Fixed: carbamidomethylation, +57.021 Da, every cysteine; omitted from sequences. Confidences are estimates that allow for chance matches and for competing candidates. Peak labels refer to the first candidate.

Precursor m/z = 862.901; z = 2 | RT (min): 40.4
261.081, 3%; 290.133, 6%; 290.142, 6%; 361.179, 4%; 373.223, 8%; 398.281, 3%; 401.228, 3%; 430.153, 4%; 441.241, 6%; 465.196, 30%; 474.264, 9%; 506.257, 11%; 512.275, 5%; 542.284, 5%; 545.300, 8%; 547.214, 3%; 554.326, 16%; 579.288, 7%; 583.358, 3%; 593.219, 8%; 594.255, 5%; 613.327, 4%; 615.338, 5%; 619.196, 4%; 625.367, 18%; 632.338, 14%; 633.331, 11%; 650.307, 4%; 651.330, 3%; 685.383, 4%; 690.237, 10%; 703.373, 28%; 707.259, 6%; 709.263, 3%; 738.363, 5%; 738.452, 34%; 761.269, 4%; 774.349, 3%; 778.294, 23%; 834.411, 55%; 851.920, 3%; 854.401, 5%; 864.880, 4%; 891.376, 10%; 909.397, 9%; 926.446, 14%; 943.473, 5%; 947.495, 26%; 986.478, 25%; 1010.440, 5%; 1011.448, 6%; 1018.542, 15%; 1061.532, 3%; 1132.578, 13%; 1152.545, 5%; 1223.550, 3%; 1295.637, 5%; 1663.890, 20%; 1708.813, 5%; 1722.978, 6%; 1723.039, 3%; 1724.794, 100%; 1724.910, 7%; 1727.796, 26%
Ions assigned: 290.14 is y2; 361.18 is y3; 474.26 is y4; 545.30 is y5; 632.34 is y6; 703.37 is y7; 834.41 is y8; 947.50 is y9; 1018.54 is y10; 1132.58 is y11; 1295.64 is y12; 430.15 is b5; 593.22 is b6; 707.26 is b7; 778.29 is b8; 891.38 is b9; 690.24 is b7-NH3; 761.27 is b8-NH3
Peptide: AAGDDYNAIMASALADR - 0.99
Modified residues: none; Formula: C71H113N21O27S; Theoretical neutral mass: 1723.7835 Da; Explained intensity: 35%; Bonds covered: 11 of 16; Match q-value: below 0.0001; Organism: Caulobacter vibrioides; Neutral mass: 1723.787 Da

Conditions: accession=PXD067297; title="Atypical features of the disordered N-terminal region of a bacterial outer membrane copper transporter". This sample is of Caulobacter vibrioides NA1000 origin. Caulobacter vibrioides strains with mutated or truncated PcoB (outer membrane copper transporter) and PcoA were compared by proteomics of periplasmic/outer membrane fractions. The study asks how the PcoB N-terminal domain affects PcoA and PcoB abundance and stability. Recorded for this sample: strain: NA1000; medium: PYE. Protease: trypsin. For these measurements the instrument was timsTOF Pro.